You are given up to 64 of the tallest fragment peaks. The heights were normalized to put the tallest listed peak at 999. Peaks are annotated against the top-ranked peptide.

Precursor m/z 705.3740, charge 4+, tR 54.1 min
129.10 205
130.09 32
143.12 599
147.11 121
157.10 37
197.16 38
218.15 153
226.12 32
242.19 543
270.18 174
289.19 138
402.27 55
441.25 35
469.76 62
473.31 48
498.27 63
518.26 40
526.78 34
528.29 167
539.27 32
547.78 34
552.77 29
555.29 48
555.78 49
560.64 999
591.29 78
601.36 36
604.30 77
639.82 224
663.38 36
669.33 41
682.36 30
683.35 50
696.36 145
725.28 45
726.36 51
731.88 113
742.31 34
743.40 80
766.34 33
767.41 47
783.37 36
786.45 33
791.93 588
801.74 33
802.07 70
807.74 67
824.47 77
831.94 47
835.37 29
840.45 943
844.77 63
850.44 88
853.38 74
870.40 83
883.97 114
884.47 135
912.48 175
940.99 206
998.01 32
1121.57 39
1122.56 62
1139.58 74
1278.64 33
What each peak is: 147.11 y1 +K; 218.15 y2 +A; 289.19 y3 +A; 402.27 y4 +L; 473.31 y5 +A; 601.36 y7 +GA; 786.45 y10 +GGA; 663.38 y16++; 743.40 y17++ +C[+57.0215]; 791.93 y18++ +P; 528.29 y18+++; 840.45 y19++ +P; 560.64 y19+++; 883.97 y20++ +S; 912.48 y21++ +G; 940.99 y22++ +G; 998.01 y23++ +N; 807.74 y28+++; 850.44 y29+++ +K; 270.18 b2 +[+57.0215]-LV; 824.47 b8; 469.76 b9++ +N; 498.27 b10++ +G; 526.78 b11++ +G; 1139.58 b12 +S; 129.10 y1-H2O; 130.09 y1-NH3; 831.94 y19-NH3++; 518.26 b11-NH3++; 1121.57 b12-H2O; 1122.56 b12-NH3; 143.12 a1; 242.19 a2; 226.12 int(PGA); 884.47 y20++ isotope
Peptide matches:
  [+57.0215]-LVKPGASNNGGSPPC[+57.0215]VVRGGAGGAGAALAAK: 0.65
Precursor neutral mass: 2817.467 Da

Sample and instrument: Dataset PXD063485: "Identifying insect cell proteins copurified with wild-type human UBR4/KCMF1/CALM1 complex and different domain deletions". Sample source (organism): Trichoplusia ni. Sample details: strain: High Five cells; material: purified recombinant human UBR4/KCMF1/CALM1 complex with copurified insect proteins; extract: HisTrap affinity and size-exclusion purification. The proteins underwent trypsin digestion. The measurements used Orbitrap Exploris 480 as the mass spectrometer and HCD for fragmentation.